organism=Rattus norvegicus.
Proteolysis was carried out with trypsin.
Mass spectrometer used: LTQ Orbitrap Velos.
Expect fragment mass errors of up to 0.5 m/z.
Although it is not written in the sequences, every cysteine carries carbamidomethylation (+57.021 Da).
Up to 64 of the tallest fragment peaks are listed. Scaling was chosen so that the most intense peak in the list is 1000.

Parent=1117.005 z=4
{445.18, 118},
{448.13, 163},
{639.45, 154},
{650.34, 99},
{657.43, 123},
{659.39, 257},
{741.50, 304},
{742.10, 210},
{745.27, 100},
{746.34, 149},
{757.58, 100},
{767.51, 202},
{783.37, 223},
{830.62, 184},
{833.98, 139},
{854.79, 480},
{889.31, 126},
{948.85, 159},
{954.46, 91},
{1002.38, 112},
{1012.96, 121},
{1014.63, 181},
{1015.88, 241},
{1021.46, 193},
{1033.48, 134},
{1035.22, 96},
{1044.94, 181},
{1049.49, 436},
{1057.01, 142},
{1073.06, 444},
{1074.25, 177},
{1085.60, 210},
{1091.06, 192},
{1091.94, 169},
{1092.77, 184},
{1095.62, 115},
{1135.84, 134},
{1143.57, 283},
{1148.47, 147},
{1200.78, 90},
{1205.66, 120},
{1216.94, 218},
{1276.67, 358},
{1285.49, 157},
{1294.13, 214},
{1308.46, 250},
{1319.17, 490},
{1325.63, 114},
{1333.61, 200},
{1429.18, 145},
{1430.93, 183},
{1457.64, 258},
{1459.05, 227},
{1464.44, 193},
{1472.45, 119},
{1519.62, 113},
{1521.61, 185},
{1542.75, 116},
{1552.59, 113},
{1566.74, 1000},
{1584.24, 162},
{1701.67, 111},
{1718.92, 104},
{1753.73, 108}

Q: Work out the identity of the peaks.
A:
y5+	639.45
y6+	767.51
y7+	854.79
y8+	1014.63
y22+++	833.98
y25++	1429.18
y27+++	1021.46
y28++	1566.74
b10+	1092.77
b11+	1205.66
b12+	1333.61
b24++	1294.13
b35+++	1276.67
b36+++	1325.63
y9-H2O+	1095.62

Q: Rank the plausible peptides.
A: KGELSDDYPSLQAM[Oxidation]GWDGTEVGSFHVQSGAWVCSQFPGYR - 98%